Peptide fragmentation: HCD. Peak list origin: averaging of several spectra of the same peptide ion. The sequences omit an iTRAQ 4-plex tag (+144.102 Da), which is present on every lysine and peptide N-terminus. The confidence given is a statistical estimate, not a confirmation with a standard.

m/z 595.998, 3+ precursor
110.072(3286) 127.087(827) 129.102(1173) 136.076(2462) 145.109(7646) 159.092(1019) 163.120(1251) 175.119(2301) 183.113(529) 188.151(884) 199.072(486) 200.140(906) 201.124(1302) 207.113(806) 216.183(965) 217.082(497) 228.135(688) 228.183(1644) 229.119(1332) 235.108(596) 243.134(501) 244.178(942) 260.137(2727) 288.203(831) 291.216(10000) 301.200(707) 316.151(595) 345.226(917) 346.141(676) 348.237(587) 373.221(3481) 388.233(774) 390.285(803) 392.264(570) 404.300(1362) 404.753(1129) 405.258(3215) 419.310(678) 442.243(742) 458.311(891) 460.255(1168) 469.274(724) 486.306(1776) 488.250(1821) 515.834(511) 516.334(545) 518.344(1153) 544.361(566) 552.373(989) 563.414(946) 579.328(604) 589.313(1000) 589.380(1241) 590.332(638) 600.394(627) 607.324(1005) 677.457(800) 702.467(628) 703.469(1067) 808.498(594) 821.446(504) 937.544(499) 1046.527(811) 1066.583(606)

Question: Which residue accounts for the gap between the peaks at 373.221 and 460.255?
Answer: With a residue mass of 87.032, serine (S) matches the gap of 87.034.

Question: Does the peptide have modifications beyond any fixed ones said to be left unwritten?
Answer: None.

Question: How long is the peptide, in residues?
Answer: Its length is 11 residues.

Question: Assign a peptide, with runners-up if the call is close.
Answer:
1. VESFLEEMNKK (0.99)

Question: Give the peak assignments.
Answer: intact tag = 145.109; a1 = 216.183; b1 = 244.178; y1 = 291.216; a2 = 345.226; b2 = 373.221; y4++ = 404.753; b3-H2O = 442.243; b3 = 460.255; y5++ = 469.274; y2 = 563.414; a4 = 579.328; b4-H2O = 589.313; y7++ = 590.332; b4 = 607.324; y3 = 677.457; y4 = 808.498; y5 = 937.544; y6 = 1066.583

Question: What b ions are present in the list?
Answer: b1, b2, b3 and b4.

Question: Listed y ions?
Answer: y1, y2, y3, y4, y5, y6 and y7.